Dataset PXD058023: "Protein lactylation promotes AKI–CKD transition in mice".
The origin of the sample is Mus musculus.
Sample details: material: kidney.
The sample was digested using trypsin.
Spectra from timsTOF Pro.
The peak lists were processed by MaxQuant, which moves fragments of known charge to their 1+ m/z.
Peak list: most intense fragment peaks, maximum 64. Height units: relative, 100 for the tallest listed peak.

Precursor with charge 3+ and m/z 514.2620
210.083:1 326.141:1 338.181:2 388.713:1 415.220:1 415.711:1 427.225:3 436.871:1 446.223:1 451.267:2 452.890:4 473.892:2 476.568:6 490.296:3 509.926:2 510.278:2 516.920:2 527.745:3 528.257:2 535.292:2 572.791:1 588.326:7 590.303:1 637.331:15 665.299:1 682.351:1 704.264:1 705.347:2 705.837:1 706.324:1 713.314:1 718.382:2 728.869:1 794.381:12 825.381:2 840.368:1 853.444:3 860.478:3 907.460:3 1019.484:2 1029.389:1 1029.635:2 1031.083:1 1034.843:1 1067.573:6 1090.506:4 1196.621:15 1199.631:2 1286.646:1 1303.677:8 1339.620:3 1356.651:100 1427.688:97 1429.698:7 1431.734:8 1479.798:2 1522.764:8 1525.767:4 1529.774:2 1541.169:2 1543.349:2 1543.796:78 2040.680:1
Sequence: IAC[Carbamidomethyl]EK[hydroxyisobutyryl]HQHLYR (fairly high)
Mods: carbamidomethylation on C3 and hydroxyisobutyrylation on K5
Calculated monoisotopic mass: 1539.7616 Da
Share of listed intensity explained: 56%
Bond coverage: 8 of 10
Species: Mus musculus
Precursor neutral mass: 1539.764 Da
Stretches of unproven order: H6-Q7, Y10-R11
Interpreted peaks: y9 = 1356.651, y10 = 1427.688, y8 = 1196.621, y4 = 588.326, y7 = 1067.573, y10^3 = 476.568, b8 = 1090.506, y9^3 = 452.890, y6 = 853.444, y9-17 = 1339.620, y6^2 = 427.225, y10-18^2 = 705.347, y3 = 451.267, y2 = 338.181, y10-17^2 = 705.837, y8-17^2 = 590.303